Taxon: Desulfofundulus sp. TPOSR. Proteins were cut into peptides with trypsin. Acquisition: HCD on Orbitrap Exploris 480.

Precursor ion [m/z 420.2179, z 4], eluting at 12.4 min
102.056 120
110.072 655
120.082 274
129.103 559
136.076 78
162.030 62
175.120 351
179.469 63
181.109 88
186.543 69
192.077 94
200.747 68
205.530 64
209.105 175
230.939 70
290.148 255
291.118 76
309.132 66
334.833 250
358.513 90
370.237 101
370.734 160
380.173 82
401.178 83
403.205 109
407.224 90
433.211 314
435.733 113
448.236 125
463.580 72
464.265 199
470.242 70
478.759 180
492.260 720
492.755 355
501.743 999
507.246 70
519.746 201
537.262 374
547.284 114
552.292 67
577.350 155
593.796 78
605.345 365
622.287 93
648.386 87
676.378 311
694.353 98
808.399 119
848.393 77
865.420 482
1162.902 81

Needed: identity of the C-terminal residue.
Arginine, i.e. R.

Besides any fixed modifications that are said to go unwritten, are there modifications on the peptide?
The answer is no.

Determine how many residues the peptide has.
Number of residues: 14.

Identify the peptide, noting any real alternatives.
RYTALAHGNFKEDR, probability 99%

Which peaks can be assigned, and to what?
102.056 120 immonium E
110.072 655 immonium H
120.082 274 immonium F
129.103 559 unassigned
136.076 78 immonium Y
162.030 62 unassigned
175.120 351 y1
179.469 63 unassigned
181.109 88 internal-AH-CO
186.543 69 unassigned
192.077 94 unassigned
200.747 68 unassigned
205.530 64 unassigned
209.105 175 internal-AH
230.939 70 unassigned
290.148 255 y2
291.118 76 unassigned
309.132 66 internal-HGN
334.833 250 y8+++
358.513 90 y9+++
370.237 101 unassigned
370.734 160 unassigned
380.173 82 internal-AHGN
401.178 83 y3-H2O
403.205 109 b3-H2O
407.224 90 b7++
433.211 314 y7++
435.733 113 b8++
448.236 125 unassigned
463.580 72 b12+++
464.265 199 a4
470.242 70 unassigned
478.759 180 unassigned
492.260 720 b4
492.755 355 b9++
501.743 999 y8++
507.246 70 unassigned
519.746 201 unassigned
537.262 374 y9++
547.284 114 y4
552.292 67 unassigned
577.350 155 a5
593.796 78 y10++
605.345 365 b5
622.287 93 unassigned
648.386 87 a6
676.378 311 b6
694.353 98 y5
808.399 119 y6
848.393 77 y7-NH3
865.420 482 y7
1162.902 81 unassigned